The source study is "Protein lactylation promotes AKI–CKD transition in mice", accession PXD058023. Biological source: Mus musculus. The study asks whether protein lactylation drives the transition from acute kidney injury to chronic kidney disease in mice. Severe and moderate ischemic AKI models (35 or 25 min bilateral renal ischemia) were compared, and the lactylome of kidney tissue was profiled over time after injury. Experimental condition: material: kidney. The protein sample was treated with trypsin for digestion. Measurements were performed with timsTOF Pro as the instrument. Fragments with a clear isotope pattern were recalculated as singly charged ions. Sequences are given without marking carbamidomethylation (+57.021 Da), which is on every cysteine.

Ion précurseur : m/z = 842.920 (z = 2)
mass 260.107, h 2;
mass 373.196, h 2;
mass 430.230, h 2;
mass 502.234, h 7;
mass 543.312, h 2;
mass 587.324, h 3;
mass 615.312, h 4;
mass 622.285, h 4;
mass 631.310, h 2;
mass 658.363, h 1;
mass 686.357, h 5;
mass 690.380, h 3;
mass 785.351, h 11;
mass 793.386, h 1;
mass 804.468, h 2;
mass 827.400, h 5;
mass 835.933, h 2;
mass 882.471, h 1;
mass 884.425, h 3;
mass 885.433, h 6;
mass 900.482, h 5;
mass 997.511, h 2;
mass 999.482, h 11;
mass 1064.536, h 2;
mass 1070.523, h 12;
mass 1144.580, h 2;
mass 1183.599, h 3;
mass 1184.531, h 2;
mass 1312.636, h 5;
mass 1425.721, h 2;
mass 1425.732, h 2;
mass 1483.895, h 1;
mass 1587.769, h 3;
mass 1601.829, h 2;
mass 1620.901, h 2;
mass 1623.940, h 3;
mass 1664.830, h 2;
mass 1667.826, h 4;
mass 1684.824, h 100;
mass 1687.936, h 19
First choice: VCLELAK(hib)YSQEMK - 90%
Share of listed intensity explained: 72%
Species: Mus musculus
Measured neutral mass: 1683.825 Da
Residues the ladder does not order: S9-K13
Peaks accounted for: 260.107 -> b2; 373.196 -> b3; 502.234 -> b4; 587.324 -> a5; 615.312 -> b5; 622.285 -> y5; 631.310 -> b10-NH3^2; 658.363 -> a6; 686.357 -> b6; 785.351 -> y6; 793.386 -> y12^2; 882.471 -> b7-H2O; 900.482 -> b7; 999.482 -> y7; 1070.523 -> y8; 1183.599 -> y9; 1312.636 -> y10; 1425.732 -> y11; 1684.824 -> precursor